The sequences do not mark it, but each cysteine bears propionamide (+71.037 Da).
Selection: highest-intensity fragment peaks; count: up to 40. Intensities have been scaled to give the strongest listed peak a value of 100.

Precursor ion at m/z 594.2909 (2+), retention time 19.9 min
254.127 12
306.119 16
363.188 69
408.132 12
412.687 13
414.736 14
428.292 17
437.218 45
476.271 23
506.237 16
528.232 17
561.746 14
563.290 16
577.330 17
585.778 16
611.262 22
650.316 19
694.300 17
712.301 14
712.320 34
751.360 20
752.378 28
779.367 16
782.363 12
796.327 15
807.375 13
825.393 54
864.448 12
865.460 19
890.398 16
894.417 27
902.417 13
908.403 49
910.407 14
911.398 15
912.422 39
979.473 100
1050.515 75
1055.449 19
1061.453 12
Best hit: HADICTLSEK 99%
Calculated monoisotopic mass: 1186.5652 Da
Mass error: +1.7 ppm
Matched intensity: 59%
Backbone bonds with an ion: 8 of 9
Protein: Albumin (ALB, P02768)
Taxon: Homo sapiens
Measured neutral mass: 1186.567 Da
Stretches of unproven order: E9-K10
Fragment matches:
b3-H2O: 306.119
y3: 363.188
b4: 437.218
y4: 476.271
y5: 577.330
p-NH3++: 585.778
b5: 611.262
b6-H2O: 694.300
b6: 712.301
y6: 751.360
b7-H2O: 807.375
b7: 825.393
y7: 864.448
b8-H2O: 894.417
b8: 912.422
y8: 979.473
y9: 1050.515

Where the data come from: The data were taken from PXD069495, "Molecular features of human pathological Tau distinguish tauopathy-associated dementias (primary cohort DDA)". Organism: Homo sapiens. Experimental condition: material: cerebral cortex; clinical group: chronic traumatic encephalopathy; extract: sarkosyl-insoluble fraction. enzyme=trypsin. Which instrument? timsTOF Pro.